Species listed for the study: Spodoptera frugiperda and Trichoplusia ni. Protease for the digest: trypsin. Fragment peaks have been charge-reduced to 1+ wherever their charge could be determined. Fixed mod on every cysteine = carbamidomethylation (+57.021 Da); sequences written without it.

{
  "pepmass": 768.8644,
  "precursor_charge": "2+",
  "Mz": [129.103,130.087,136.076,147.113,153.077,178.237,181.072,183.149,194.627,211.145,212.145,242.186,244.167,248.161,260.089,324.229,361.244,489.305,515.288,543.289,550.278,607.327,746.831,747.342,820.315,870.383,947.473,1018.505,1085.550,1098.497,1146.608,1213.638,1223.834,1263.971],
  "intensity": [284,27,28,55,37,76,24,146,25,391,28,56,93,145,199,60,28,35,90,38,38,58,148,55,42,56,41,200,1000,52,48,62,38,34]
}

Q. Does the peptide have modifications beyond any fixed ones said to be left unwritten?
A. No modification to report.

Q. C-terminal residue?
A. Lysine [K].

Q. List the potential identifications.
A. SDGMKADDVEGALTK (99%)

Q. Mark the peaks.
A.
129.10: y1-H2O
130.09: y1-NH3
147.11: y1
248.16: y2
260.09: b3
361.24: y3
489.31: y5
820.32: b8
947.47: y9
1018.51: y10
1146.61: y11

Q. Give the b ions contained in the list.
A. b3 and b8.

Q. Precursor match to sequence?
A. Error in ppm: +0.3 (calculated m/z 768.8641).

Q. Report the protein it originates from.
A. Histone acetyltransferase type B catalytic subunit (LOC113499639, A0A7E5W667, Trichoplusia ni), residues 83 to 97.

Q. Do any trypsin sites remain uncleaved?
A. After K5; 1 in total.